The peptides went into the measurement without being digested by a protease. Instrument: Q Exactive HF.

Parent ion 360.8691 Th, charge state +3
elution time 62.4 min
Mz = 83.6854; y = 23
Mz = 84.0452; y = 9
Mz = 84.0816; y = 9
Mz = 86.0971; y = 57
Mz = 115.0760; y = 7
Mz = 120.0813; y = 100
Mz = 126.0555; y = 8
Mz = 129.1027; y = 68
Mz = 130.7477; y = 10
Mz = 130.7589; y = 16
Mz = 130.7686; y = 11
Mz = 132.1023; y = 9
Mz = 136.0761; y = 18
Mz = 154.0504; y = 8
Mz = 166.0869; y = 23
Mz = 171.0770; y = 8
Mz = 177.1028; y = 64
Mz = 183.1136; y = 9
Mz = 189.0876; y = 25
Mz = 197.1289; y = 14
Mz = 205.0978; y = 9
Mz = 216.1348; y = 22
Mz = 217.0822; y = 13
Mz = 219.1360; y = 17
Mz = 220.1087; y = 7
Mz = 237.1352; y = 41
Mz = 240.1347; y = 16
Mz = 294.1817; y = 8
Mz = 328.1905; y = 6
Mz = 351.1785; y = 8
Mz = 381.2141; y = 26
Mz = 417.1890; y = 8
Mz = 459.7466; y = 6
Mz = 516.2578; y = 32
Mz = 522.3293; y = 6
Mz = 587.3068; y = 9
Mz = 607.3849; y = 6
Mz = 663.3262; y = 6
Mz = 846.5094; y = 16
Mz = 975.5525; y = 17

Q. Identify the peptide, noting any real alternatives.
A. SEEKLISKF, probability 0.99

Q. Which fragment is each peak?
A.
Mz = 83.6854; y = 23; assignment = ?
Mz = 84.0452; y = 9; assignment = immonium E-H2O
Mz = 84.0816; y = 9; assignment = immonium K-NH3
Mz = 86.0971; y = 57; assignment = immonium L/I
Mz = 115.0760; y = 7; assignment = ?
Mz = 120.0813; y = 100; assignment = immonium F
Mz = 126.0555; y = 8; assignment = ?
Mz = 129.1027; y = 68; assignment = ?
Mz = 130.7477; y = 10; assignment = ?
Mz = 130.7589; y = 16; assignment = ?
Mz = 130.7686; y = 11; assignment = ?
Mz = 132.1023; y = 9; assignment = ?
Mz = 136.0761; y = 18; assignment = ?
Mz = 154.0504; y = 8; assignment = ?
Mz = 166.0869; y = 23; assignment = y1
Mz = 171.0770; y = 8; assignment = ?
Mz = 177.1028; y = 64; assignment = ?
Mz = 183.1136; y = 9; assignment = ?
Mz = 189.0876; y = 25; assignment = a2
Mz = 197.1289; y = 14; assignment = ?
Mz = 205.0978; y = 9; assignment = ?
Mz = 216.1348; y = 22; assignment = ?
Mz = 217.0822; y = 13; assignment = b2
Mz = 219.1360; y = 17; assignment = ?
Mz = 220.1087; y = 7; assignment = ?
Mz = 237.1352; y = 41; assignment = ?
Mz = 240.1347; y = 16; assignment = ?
Mz = 294.1817; y = 8; assignment = y2
Mz = 328.1905; y = 6; assignment = ?
Mz = 351.1785; y = 8; assignment = ?
Mz = 381.2141; y = 26; assignment = y3
Mz = 417.1890; y = 8; assignment = ?
Mz = 459.7466; y = 6; assignment = ?
Mz = 516.2578; y = 32; assignment = ?
Mz = 522.3293; y = 6; assignment = ?
Mz = 587.3068; y = 9; assignment = b5
Mz = 607.3849; y = 6; assignment = y5
Mz = 663.3262; y = 6; assignment = ?
Mz = 846.5094; y = 16; assignment = y7-H2O
Mz = 975.5525; y = 17; assignment = y8-H2O